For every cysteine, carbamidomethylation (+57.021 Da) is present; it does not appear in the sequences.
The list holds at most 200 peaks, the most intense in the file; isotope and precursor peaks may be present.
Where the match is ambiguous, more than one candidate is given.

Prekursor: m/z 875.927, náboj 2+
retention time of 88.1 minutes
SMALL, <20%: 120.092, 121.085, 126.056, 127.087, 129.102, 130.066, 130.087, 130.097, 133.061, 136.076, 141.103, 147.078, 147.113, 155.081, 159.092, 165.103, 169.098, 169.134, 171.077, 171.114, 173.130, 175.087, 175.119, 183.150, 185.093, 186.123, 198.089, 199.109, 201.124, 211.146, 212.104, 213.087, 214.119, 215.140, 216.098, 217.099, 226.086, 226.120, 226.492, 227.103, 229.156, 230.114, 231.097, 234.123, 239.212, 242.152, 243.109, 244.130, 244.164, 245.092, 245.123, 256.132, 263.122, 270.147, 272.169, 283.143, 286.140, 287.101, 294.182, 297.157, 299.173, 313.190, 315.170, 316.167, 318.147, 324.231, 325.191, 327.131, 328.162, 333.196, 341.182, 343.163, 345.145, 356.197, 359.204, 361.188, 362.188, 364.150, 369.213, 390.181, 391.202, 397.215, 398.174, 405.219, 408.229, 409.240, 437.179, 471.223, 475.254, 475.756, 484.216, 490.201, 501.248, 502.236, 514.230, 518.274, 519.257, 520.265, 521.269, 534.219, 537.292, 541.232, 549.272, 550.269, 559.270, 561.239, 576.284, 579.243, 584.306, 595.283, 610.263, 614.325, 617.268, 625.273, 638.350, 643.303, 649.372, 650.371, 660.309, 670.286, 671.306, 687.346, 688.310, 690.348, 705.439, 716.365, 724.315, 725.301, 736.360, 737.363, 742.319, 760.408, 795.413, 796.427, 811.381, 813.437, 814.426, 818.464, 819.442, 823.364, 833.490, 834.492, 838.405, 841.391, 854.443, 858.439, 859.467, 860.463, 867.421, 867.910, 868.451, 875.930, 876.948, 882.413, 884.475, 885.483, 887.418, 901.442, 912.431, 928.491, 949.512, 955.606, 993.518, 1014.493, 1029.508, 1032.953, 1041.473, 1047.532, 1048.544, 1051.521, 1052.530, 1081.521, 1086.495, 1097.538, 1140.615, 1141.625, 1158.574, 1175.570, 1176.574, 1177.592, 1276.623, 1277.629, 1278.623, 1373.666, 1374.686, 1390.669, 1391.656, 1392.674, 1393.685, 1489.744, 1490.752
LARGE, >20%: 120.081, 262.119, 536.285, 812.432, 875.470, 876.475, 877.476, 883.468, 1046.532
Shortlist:
  FNVNTEYAYIQNFK (confident)
Theoretical neutral mass: 1749.8362 Da
Backbone bonds with an ion: 12 of 13
Annotation: immonium F 120.081; immonium F M+1 121.085; y1-H2O 129.102; y1-NH3 130.087; immonium Y 136.076; y1 147.113; internal NV-CO 186.123; internal NT-H2O 198.089; internal TE-H2O 213.087; internal NV 214.119; internal NT 216.098; internal TE 231.097; a2 234.123; internal IQ 242.152; internal QN 243.109; b2-NH3 245.092; b2 262.119; b2 M+1 263.122; y2 294.182; internal NVN 328.162; a3 333.196; internal IQN 356.197; b3 361.188; b3 M+1 362.188; internal EYA 364.150; y3-NH3 391.202; internal YAY 398.174; y3 408.229; y4-H2O 518.274; y4-NH3 519.257; y4-NH3 M+1 520.265; y4 536.285; y4 M+1 537.292; b5 576.284; y5 649.372; y5 M+1 650.371; y12-H2O++ 736.360; y6-NH3 795.413; y6 812.432; y6 M+1 813.437; precursor-NH3++ 867.421; precursor++ 875.930; y7 883.468; y7 M+1 884.475; y7 M+2 885.483; y8-NH3 1029.508; y8 1046.532; y8 M+1 1047.532; y8 M+2 1048.544; y9 1175.570; y9 M+1 1176.574; y10 1276.623; y10 M+1 1277.629; y10 M+2 1278.623; y11 1390.669; y12 1489.744; y12 M+1 1490.752

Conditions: Sample origin: Sporothrix sp. Enzyme: trypsin. MS instrument: Orbitrap Exploris 480 | fragmentation: HCD.